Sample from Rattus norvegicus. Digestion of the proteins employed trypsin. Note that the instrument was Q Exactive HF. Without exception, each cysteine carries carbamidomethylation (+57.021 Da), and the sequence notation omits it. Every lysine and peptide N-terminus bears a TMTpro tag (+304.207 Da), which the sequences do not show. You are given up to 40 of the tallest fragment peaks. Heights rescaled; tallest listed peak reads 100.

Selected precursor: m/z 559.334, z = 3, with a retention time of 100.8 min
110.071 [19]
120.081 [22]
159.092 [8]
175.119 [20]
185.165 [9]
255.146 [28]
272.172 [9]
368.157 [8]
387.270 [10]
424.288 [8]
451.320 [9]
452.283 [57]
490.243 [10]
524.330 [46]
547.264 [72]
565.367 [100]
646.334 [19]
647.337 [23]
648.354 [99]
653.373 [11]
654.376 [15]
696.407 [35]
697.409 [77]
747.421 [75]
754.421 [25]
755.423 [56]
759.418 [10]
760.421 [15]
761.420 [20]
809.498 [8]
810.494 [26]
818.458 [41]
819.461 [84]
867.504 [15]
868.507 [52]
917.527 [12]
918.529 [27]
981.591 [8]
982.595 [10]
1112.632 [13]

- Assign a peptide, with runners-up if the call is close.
  FIMILTEHLVR
Reliability: 0.99
Runners-up: none

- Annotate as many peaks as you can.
  y1: 175.119
y3: 387.270
y4: 524.330
y5: 653.373
y6: 754.421
y7: 867.504
b1: 452.283
b2: 565.367
b3: 696.407
b4: 809.498
a1: 424.288
int TEH: 368.157
Imm-H: 110.071
Imm-F: 120.081
Probably co-isolated: DLDVAVLVGSMPR [z=3] - y2 272.172, y4 490.243, y5 547.264, y6 646.334, b3 648.354, b4 747.421, y7 759.418, b5 818.458, b6 917.527